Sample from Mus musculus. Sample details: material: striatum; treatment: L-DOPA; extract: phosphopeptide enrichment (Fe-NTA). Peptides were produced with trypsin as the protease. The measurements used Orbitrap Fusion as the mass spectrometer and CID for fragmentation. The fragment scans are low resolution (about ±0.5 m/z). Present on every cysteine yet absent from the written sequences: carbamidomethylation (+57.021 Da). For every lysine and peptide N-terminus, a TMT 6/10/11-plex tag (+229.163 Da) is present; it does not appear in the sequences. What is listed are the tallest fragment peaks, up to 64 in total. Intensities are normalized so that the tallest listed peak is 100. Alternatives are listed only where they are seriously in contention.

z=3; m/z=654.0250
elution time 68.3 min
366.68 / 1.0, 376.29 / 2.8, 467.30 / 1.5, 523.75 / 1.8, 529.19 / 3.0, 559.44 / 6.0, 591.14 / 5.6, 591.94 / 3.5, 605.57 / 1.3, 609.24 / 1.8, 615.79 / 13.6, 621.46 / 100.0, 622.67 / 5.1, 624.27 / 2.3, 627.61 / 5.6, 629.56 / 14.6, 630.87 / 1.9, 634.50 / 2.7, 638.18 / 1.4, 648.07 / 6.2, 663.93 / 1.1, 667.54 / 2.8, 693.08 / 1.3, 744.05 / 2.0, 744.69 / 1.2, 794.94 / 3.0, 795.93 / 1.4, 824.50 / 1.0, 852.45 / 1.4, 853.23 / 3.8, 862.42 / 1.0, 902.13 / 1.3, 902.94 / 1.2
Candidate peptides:
* T[Phospho]ESSEALKAEK (0.60)
* TES[Phospho]SEALKAEK (0.30)
Same sequence; the site is what is uncertain.
From protein: Microtubule-associated protein 1A (Map1a, Q9QYR6); Location: 382-392; Precursor neutral mass: 1959.053 Da
What each peak is, taking the likeliest candidate:
m/z 376.29: y1
m/z 529.19: b3-H3PO4
m/z 615.79: y7-NH3^2
m/z 621.46: precursor-H3PO4^3
m/z 624.27: y7^2
m/z 648.07: precursor-H2O^3
m/z 667.54: y8^2